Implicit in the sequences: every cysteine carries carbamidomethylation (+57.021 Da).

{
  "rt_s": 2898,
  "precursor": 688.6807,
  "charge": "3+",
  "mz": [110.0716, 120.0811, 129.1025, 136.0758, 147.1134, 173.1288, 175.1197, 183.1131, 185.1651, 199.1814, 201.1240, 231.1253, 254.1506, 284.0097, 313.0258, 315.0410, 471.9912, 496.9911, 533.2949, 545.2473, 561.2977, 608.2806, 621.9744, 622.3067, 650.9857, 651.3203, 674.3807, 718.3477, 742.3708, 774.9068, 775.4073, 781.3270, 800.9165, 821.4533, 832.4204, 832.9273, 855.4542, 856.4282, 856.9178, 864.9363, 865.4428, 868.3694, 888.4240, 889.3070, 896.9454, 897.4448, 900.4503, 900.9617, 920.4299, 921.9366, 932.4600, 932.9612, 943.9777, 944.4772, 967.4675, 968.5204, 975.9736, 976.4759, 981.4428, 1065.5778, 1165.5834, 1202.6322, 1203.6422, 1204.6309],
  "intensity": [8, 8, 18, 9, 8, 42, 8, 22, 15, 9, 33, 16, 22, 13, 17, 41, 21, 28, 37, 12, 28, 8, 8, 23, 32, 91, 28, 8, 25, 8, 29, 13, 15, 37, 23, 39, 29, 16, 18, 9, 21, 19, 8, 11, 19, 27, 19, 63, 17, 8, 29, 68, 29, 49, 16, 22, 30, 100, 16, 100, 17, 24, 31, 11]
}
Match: ISAEDAM[+15.9949]KHPFFLSLGER - 99%
Formula: C92H142N24O28S | Mass error: +2.7 ppm | Explained intensity: 49% | From protein: Cyclin-dependent kinase 16 (CDK16, Q00536) | Residues: 435-452 | Protein's organism: Homo sapiens | Precursor neutral mass: 2063.020 Da | Residues the ladder does not order: A6-K8, S14-E17
Peak labels: [(110.0716, "imm. H"), (120.0811, "imm. F"), (173.1288, "a2"), (175.1197, "y1"), (183.1131, "b2-H2O"), (201.1240, "b2"), (254.1506, "b3-H2O"), (533.2949, "y9²⁺"), (561.2977, "y5"), (621.9744, "y16³⁺"), (650.9857, "y17³⁺"), (674.3807, "y6"), (774.9068, "y13²⁺"), (821.4533, "y7"), (832.4204, "y14²⁺"), (832.9273, "y14²⁺ iso1"), (864.9363, "y15-CH4SO²⁺"), (888.4240, "y15-NH3²⁺"), (896.9454, "y15²⁺"), (897.4448, "y15²⁺ iso1"), (932.4600, "y16²⁺"), (943.9777, "y17-CH4SO²⁺"), (944.4772, "y17-CH4SO²⁺ iso1"), (967.4675, "y17-NH3²⁺"), (968.5204, "y8"), (975.9736, "y17²⁺"), (981.4428, "b9-H2O"), (1065.5778, "y9"), (1202.6322, "y10"), (1203.6422, "y10 iso1")]

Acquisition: Sampled organism(s): Homo sapiens. The digestion used trypsin. Acquired with HCD fragmentation.